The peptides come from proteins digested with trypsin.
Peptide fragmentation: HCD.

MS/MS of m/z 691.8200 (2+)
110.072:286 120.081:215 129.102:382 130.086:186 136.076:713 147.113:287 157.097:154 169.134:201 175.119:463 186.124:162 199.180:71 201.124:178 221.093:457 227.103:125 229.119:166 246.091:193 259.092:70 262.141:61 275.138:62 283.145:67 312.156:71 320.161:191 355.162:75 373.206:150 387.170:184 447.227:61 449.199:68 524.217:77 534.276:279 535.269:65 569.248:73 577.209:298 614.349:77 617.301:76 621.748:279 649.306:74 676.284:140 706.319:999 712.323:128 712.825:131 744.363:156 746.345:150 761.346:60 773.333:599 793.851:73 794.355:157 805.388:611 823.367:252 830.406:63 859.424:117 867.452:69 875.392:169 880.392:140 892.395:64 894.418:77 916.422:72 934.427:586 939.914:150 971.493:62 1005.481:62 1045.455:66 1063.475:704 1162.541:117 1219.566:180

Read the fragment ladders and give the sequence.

Neutral precursor mass: 1381.625 Da, from m/z 691.8200 at charge 2+.

Take water plus a proton (19.018) as the start and read the y series from the C-terminus:
y1 175.119: +156.101 = R
y ion 534.276: +359.157 = residues left unassigned
y ion 649.306: +115.030 = D
y ion 706.319: +57.013 = G
y ion 805.388: +99.069 = V
y ion 934.427: +129.039 = possibly E
y ion 1063.475: +129.048 = E
y ion 1162.541: +99.066 = V
y ion 1219.566: +57.025 = G
How far from the last y ion to MH+? 163.07 = Y

b ions, from the N-terminus, starting at a proton (1.007):
b2 221.093: +220.086 = a gap, perhaps G + Y
b3 320.161: +99.068 = V
b4 449.199: +129.038 = E

Reading, N- to C-terminus: YGVE[gap 129.039]VGD[gap 359.157]R (unresolved stretches are given as masses).

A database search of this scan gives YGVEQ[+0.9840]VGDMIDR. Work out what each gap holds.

Gap 129.039 -> Q[+0.9840] (129.043)
Gap 359.157 -> MID (359.151)
Calculated mass 1381.618 Da; observed 1381.625 Da.

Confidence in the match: 99%
Fragment ions: 129.10 [internal GV-CO]; 136.08 [immonium Y]; 157.10 [internal GV]; 175.12 [y1]; 201.12 [internal VE-CO]; 221.09 [b2]; 229.12 [internal VE]; 259.09 [internal EQ[+0.9840]]; 320.16 [b3]; 449.20 [b4]; 534.28 [y4]; 649.31 [y5]; 706.32 [y6]; 805.39 [y7]; 916.42 [y8-H2O]; 934.43 [y8]; 1045.46 [y9-H2O]; 1063.48 [y9]; 1162.54 [y10]; 1219.57 [y11]